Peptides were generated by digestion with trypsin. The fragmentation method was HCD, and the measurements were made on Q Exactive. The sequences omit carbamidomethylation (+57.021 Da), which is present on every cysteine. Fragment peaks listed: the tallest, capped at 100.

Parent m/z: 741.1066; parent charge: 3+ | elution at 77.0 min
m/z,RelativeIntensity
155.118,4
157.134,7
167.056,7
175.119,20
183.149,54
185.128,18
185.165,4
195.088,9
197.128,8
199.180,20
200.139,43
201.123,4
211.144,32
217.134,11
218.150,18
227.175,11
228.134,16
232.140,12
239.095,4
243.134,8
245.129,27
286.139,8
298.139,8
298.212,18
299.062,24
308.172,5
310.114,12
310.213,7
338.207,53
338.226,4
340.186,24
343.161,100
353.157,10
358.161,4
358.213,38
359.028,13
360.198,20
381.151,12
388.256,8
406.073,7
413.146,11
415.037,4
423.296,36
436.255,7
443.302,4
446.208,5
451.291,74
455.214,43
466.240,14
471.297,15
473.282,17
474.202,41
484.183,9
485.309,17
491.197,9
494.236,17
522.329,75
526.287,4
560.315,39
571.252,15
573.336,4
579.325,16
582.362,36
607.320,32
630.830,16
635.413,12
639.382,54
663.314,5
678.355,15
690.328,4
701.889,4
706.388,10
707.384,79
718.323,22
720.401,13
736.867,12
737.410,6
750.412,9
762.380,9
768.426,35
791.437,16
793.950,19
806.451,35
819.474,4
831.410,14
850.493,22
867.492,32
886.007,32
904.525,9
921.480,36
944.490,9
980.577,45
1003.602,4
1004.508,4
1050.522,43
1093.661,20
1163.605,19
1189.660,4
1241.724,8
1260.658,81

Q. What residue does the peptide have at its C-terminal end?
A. Lysine (K)

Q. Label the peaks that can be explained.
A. 218.150 = y_2+ | 388.256 = y_4+ | 485.309 = y_5+ | 582.362 = y_6+ | 639.382 = y_7+ | 768.426 = y_8+ | 867.492 = y_9+ | 980.577 = y_10+ | 1093.661 = y_11+ | 701.889 = y_14++ | 737.410 = y_15++ | 793.950 = y_16++ | 850.493 = y_17++ | 886.007 = y_18++ | 338.207 = b_3+ | 451.291 = b_4+ | 522.329 = b_5+ | 635.413 = b_6+ | 1241.724 = b_12+ | 200.139 = y_2-H2O+ | 201.123 = y_2-NH3+ | 750.412 = y_8-H2O+ | 197.128 = a_2+ | 310.213 = a_3+ | 423.296 = a_4+ | 286.139 = int VEG | 298.212 = int LIA | 308.172 = int GHI | 310.114 = int DGH | 381.151 = int ADGH | 436.255 = int PPGLA

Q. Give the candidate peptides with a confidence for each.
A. [-17.0265]-QLLIALLADGHILVEGPPGLAK
ID confidence: 0.99

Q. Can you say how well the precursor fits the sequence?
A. With a calculated m/z of 741.1033, the error comes to +4.4 ppm.